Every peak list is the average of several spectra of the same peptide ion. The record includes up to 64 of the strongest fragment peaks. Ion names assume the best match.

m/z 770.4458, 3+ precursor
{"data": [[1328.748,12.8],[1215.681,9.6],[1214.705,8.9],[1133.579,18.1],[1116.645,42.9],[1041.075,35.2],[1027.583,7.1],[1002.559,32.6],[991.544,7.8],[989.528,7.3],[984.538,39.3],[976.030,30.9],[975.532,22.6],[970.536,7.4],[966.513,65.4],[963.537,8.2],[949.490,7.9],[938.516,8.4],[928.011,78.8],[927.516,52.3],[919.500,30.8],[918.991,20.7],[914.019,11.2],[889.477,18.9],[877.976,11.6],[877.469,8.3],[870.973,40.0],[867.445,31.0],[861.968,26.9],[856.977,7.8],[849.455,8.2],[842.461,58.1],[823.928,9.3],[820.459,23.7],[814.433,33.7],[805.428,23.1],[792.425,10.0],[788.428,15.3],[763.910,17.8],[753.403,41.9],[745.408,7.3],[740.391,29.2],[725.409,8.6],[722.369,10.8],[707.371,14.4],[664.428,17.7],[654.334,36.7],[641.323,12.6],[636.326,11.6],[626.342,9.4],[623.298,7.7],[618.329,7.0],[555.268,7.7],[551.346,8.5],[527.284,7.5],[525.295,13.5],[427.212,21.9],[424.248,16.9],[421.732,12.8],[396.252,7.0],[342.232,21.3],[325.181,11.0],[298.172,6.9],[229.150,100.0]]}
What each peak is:
229.150 y2 +PL
342.232 y3 +L
325.181 b4
424.248 b5 +V
525.295 b6 +T
654.334 b7 +E
753.403 b8 +V
867.445 b9 +N
966.513 b10 +V
792.425 b17^2+
877.469 b19^2+ +GI
984.538 b21^2+ +TI
1041.075 b22^2+ +L
636.326 b7-H2O
949.490 b10-NH3
918.991 b20-H2O^2+
975.532 b21-H2O^2+
976.030 b21-NH3^2+
396.252 a5
626.342 a7
725.409 a8
938.516 a10
298.172 internal PVT
427.212 internal PVTE
877.976 b19^2+ iso1
919.500 b20-H2O^2+ iso1
What it could be:
1. AGVPVTEVNVPVVGGHAGITILPL	firm
Formula: C106H177N27O30; Theoretical neutral mass: 2308.3155 Da

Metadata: This one is from Zea mays. The technique used to fragment the peptides was CID.